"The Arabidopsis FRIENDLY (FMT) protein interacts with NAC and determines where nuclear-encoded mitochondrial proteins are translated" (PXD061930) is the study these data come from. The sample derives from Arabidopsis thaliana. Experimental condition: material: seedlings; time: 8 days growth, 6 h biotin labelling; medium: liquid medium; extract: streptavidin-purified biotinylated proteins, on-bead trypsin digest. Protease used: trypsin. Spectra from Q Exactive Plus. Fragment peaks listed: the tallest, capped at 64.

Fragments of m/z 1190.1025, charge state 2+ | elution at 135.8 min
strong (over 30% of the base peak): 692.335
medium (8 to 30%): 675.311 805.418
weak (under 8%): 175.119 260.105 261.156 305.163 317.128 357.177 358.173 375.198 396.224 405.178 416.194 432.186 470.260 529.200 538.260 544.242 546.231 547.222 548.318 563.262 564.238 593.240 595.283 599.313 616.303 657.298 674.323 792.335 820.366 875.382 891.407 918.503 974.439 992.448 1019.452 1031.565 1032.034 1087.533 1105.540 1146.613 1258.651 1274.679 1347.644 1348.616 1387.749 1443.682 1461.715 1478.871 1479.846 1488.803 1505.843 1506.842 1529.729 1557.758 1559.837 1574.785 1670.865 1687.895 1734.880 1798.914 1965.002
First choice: VGMQFEQATLQDLLIPGYNNK
Reliability: 0.99
Mods: none
Precursor mass error: -1.5 ppm
Backbone bonds with an ion: 15 of 20
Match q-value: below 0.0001
Neutral mass: 2378.190 Da
Residues whose order the peaks leave open: V1-Q4, E6-Q7, N20-K21
Fragment annotation: y6 692.335 | y7 805.418 | y6-NH3 675.311 | y3 375.198 | b8 891.407 | y8 918.503 | b9-H2O 974.439 | PGYN internal 432.186 | b10-H2O 1087.533 | y13 1488.803 | y10 1146.613 | y14 1559.837 | y16-H2O 1798.914 | y11 1274.679 | b4 416.194 | GMQ internal 317.128 | QFE internal 405.178 | PGYNN internal 546.231 | y5 595.283 | b13 1461.715 | b7 820.366 | y12 1387.749 | b12 1348.616 | LQDL internal 470.260 | b5 563.262 | LQD internal 357.177 | b9 992.448 | y4 538.260 | b10 1105.540 | y3-NH3 358.173 | b14 1574.785 | b13-H2O 1443.682 | MQ internal 260.105 | y2 261.156 | b14-NH3 1557.758